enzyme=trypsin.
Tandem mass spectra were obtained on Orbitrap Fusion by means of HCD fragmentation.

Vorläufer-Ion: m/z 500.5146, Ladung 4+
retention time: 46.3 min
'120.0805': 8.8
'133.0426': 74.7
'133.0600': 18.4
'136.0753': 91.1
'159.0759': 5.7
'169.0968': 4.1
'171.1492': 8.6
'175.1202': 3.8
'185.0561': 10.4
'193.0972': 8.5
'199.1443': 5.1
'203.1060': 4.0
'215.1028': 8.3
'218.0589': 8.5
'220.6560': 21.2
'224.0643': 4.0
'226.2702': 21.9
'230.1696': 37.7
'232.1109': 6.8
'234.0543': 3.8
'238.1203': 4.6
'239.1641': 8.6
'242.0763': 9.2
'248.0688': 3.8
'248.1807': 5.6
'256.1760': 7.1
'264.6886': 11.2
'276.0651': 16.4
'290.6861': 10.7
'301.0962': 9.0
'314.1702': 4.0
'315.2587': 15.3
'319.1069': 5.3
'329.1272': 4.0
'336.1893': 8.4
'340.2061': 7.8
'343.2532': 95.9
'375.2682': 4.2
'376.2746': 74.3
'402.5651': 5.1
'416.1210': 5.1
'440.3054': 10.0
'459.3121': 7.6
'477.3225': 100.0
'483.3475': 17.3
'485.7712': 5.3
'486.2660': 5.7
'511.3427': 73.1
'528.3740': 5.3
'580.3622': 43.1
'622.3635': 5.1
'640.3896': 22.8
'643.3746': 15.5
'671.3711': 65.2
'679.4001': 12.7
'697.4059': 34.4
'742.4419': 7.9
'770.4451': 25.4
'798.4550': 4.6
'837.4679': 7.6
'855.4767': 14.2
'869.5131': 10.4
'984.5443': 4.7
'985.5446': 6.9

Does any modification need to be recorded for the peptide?
Yes, list a TMT 6/10/11-plex tag on the N-terminus, carbamidomethylation on C4, carbamidomethylation on C8 and a TMT 6/10/11-plex tag on K14.

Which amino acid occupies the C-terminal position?
K, lysine.

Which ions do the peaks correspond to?
376.2746 [y1], 477.3225 [y2], 239.1641 [y2 2+], 640.3896 [y3], 697.4059 [y4], 798.4550 [y5], 855.4767 [y6], 343.2532 [b1], 440.3054 [b2], 511.3427 [b3], 671.3711 [b4], 770.4451 [b5], 869.5131 [b6], 984.5443 [b7], 459.3121 [y2-H2O], 679.4001 [y4-H2O], 340.2061 [y4-H2O 2+], 837.4679 [y6-H2O], 315.2587 [a1], 483.3475 [a3], 643.3746 [a4], 742.4419 [a5], 159.0759 [int. GT], 169.0968 [int. PA], 171.1492 [int. VV-CO], 199.1443 [int. VV], 215.1028 [int. VD], 218.0589 [int. C[Carbamidomethyl]G], 248.0688 [int. DC[Carbamidomethyl]-CO], 276.0651 [int. DC[Carbamidomethyl]], 301.0962 [int. C[Carbamidomethyl]GT-H2O], 314.1702 [int. VVD], 319.1069 [int. C[Carbamidomethyl]GT], 329.1272 [int. PAC[Carbamidomethyl]], 133.0426 [Imm-C(cam)], 136.0753 [Imm-Y], 230.1696 [tag ion]

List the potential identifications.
{"[TMT6plex]-LPAC[Carbamidomethyl]VVDC[Carbamidomethyl]GTGYTK[TMT6plex]": "confident, 99%"}

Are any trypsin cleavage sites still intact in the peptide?
Count: 0.